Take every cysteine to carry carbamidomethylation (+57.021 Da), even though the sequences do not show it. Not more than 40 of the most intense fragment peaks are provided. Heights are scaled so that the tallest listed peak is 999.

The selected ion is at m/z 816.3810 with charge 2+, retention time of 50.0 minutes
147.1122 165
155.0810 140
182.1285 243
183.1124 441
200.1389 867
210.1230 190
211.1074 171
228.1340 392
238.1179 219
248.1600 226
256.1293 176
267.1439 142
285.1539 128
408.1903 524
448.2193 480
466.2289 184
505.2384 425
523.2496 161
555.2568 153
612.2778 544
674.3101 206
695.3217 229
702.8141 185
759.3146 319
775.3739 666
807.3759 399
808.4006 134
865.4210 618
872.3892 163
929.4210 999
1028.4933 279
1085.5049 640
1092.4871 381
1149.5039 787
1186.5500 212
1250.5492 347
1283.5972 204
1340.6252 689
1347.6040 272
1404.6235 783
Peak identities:
* 929.4210 = y8
* 200.1389 = a2
* 1149.5039 = y10
* 1404.6235 = y13
* 1340.6252 = y13-CH4SO
* 1085.5049 = y10-CH4SO
* 865.4210 = y8-CH4SO
* 612.2778 = y5
* 408.1903 = y3
* 807.3759 = p-H2O^2
* 228.1340 = b2
* 1092.4871 = y9
* 1250.5492 = y11
* 759.3146 = y6
* 1347.6040 = y12
* 248.1600 = y2
* 238.1179 = int GPT-H2O
* 1186.5500 = y11-CH4SO
* 674.3101 = y12^2
* 1283.5972 = y12-CH4SO
* 210.1230 = b2-H2O
* 702.8141 = y13^2
* 466.2289 = b5-NH3
* 256.1293 = int GPT
* 211.1074 = b2-NH3
* 147.1122 = y1
* 872.3892 = y7
* 523.2496 = b6-NH3
* 555.2568 = y4
* 267.1439 = b3-H2O
* 155.0810 = int GP
* 808.4006 = y7-CH4SO
* 285.1539 = b3
Sequence: QVGPTGYGLM[+15.9949]GFCTK
Certainty: 99%
Formula: C71H110N18O22S2; Calculated monoisotopic mass: 1630.7483 Da; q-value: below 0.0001

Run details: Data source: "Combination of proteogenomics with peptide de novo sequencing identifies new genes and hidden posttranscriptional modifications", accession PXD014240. Taxonomy: Sordaria macrospora. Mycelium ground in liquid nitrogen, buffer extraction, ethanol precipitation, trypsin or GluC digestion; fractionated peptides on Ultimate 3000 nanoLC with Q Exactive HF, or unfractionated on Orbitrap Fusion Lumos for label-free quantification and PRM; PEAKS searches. Recorded for this sample: strain: R19027 (wild type); genotype: wild type; genome: PRJNA391581; material: mycelium; time: 7 days; medium: BMM liquid medium; method: trypsin digestion, pH 8. For digestion, trypsin was used.